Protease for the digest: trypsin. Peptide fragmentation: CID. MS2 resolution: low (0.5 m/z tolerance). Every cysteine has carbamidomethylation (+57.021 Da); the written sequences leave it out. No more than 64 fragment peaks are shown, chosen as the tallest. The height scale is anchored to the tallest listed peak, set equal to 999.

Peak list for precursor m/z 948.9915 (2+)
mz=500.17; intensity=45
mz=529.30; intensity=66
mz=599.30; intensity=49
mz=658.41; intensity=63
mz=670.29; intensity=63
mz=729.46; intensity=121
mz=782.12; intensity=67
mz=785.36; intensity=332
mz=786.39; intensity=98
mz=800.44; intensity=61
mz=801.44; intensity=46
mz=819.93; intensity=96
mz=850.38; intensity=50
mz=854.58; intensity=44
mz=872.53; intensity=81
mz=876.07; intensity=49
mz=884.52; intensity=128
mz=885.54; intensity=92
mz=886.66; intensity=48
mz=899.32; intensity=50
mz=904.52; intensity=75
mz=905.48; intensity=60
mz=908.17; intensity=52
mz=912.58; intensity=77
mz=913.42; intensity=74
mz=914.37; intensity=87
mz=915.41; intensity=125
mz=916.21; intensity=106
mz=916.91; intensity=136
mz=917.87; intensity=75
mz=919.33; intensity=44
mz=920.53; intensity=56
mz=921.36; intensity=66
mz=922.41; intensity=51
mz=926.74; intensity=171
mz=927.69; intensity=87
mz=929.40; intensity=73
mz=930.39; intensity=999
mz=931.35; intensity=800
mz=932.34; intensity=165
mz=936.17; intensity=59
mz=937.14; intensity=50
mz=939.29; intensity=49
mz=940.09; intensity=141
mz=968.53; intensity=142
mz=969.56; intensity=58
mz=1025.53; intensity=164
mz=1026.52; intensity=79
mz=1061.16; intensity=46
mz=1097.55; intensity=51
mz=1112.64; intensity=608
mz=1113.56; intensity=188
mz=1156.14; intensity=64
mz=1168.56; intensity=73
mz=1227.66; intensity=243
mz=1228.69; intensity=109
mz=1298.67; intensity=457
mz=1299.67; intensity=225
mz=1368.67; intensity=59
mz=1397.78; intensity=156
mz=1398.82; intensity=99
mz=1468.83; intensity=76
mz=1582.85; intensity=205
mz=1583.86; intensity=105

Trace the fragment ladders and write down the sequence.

The precursor is at m/z 948.9915, its charge is 2+, and its neutral mass is 1895.968 Da.

For the y series, read from the C-terminus and start from water plus a proton (19.018):
y 529.30: +510.28 = an unassigned stretch
y 658.41: +129.11 = E
y 729.46: +71.05 = A
y 800.44: +70.98 = A
y 968.53: +168.09 = possibly A + P
y 1025.53: +57.00 = G
y 1112.64: +87.11 = S
y 1227.66: +115.02 = D
y 1298.67: +71.01 = A
y 1397.78: +99.11 = V
y 1468.83: +71.05 = A
y 1582.85: +114.02 = possibly N, or G + G
Spacing between the final y ion and MH+: 314.13 = possibly K/Q + W

b series, read from the N-terminus, beginning at a proton (1.007):
b 500.17: +499.16 = an unassigned stretch
b 599.30: +99.13 = V
b 670.29: +70.99 = A
b 785.36: +115.07 = D
b 872.53: +87.17 = S
b 929.40: +56.87 = G
b 1026.52: +97.12 = P
b 1097.55: +71.03 = A
b 1168.56: +71.01 = A
b 1368.67: +200.11 = possibly A + E, or L/I + S, or T + V
Subtracting water and the last b ion from MH+: 510.30 = an unassigned stretch

Together the steps give <314.13><114.02>AVADSGPAAAE<510.28>, with each open stretch written as its mass.

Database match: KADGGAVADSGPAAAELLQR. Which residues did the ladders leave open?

314.13: KAD, 314.159 by calculation
114.02: GG, 114.043 by calculation
510.28: LLQR, 510.328 by calculation
Calculated mass 1895.970 Da; observed 1895.968 Da.

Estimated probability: 99%
Interpreted peaks: 500.17 (b6), 529.30 (y4), 599.30 (b7), 658.41 (y5), 670.29 (b8), 729.46 (y6), 785.36 (b9), 786.39 (b9 isotope), 800.44 (y7), 872.53 (b10), 929.40 (b11), 940.09 (prec-H2O++), 968.53 (y9), 969.56 (y9 isotope), 1025.53 (y10), 1026.52 (b12), 1097.55 (b13), 1112.64 (y11), 1113.56 (y11 isotope), 1168.56 (b14), 1227.66 (y12), 1228.69 (y12 isotope), 1298.67 (y13), 1299.67 (y13 isotope), 1368.67 (b16), 1397.78 (y14), 1398.82 (y14 isotope), 1468.83 (y15), 1582.85 (y17), 1583.86 (y17 isotope)